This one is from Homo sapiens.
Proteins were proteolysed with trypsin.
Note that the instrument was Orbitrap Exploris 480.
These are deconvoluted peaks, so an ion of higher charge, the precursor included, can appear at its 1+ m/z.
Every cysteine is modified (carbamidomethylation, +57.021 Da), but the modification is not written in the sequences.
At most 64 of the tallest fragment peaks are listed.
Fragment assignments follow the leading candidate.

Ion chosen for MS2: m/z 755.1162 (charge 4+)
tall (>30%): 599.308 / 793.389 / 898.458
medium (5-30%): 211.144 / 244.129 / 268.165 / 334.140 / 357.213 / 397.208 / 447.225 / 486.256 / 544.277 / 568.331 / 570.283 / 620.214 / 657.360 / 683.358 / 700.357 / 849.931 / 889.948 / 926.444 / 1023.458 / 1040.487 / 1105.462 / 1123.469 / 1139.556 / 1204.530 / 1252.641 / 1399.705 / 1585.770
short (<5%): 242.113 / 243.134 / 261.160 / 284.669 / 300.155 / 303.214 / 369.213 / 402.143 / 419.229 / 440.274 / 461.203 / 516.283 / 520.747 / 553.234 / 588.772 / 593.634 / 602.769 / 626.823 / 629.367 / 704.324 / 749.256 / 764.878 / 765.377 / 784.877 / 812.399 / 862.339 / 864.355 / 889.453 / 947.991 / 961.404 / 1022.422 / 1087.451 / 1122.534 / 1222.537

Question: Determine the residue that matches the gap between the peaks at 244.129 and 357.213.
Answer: For a gap of 113.084, the match is leucine or isoleucine (L/I), with residue mass 113.084.

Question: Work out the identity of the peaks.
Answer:
303.214	y2
440.274	y3
568.331	y5
284.669	y5++
683.358	y6
812.399	y7
926.444	y8
1040.487	y9
520.747	y9++
1139.556	y10
570.283	y10++
1252.641	y11
626.823	y11++
1399.705	y12
700.357	y12++
764.878	y13++
1585.770	y14
793.389	y14++
849.931	y15++
898.458	y16++
599.308	y16+++
947.991	y17++
244.129	b3
357.213	b4
486.256	b5
704.324	b6
864.355	b7
1022.422	b9
1123.469	b10
1222.537	b11
1023.458	y9-NH3
1122.534	y10-NH3
784.877	y14-NH3++
889.453	y16-H2O++
889.948	y16-NH3++
1105.462	b10-H2O
1204.530	b11-H2O
211.144	int PI
243.134	int LE
261.160	int FL
268.165	int PIG
300.155	int IGE
334.140	int GEF
397.208	int PIGE
447.225	int IGEF
461.203	int LEW[Dioxidation]
544.277	int PIGEF
657.360	int PIGEFL
765.377	y13++ M+1

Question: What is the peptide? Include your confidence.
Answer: SGVLEW[Dioxidation]CTGTVPIGEFLVNNEDGAHKR 90%

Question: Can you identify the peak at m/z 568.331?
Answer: At m/z 568.331 the ion is y5, which denotes the last 5 residues (GAHKR), charge 1+.

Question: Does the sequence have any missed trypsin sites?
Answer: 1, on the C-terminal side of K26.

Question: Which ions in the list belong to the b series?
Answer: b3, b4, b5, b6, b7, b9, b10 and b11.

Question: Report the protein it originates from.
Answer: Serine-protein kinase ATM (ATM, Q13315), residues 2764 to 2790.